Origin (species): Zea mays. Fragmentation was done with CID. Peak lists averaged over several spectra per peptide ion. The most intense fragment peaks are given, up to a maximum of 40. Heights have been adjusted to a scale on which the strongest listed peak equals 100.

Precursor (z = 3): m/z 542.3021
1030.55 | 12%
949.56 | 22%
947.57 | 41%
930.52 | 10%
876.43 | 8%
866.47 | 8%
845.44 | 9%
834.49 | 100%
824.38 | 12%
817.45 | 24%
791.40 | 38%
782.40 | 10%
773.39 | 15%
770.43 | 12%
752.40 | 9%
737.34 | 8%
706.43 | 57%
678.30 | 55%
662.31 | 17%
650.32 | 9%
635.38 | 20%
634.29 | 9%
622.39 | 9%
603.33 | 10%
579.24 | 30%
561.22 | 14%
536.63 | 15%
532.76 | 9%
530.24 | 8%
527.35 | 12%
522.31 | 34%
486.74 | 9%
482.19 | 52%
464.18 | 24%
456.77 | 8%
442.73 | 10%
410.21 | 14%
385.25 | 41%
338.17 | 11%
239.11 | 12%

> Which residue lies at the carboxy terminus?
Arginine, i.e. R.

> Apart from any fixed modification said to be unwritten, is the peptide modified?
The answer is no.

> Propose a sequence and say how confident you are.
HTAGDPVLQALHPIR (firm)

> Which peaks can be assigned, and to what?
b2: 239.11
y3: 385.25
b5-H2O: 464.18
b5: 482.19
b10-H2O++: 486.74
y4: 522.31
prec-NH3+++: 536.63
b6: 579.24
internal-PVLQAL: 622.39
y5: 635.38
a7: 650.32
b7: 678.30
y6: 706.43
b8-H2O: 773.39
b8: 791.40
y7-NH3: 817.45
y7: 834.49
y8: 947.57

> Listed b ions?
b2, b5, b6, b7 and b8.

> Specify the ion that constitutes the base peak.
The ion y7 accounts for m/z 834.49: the last 7 residues (QALHPIR), charge 1+.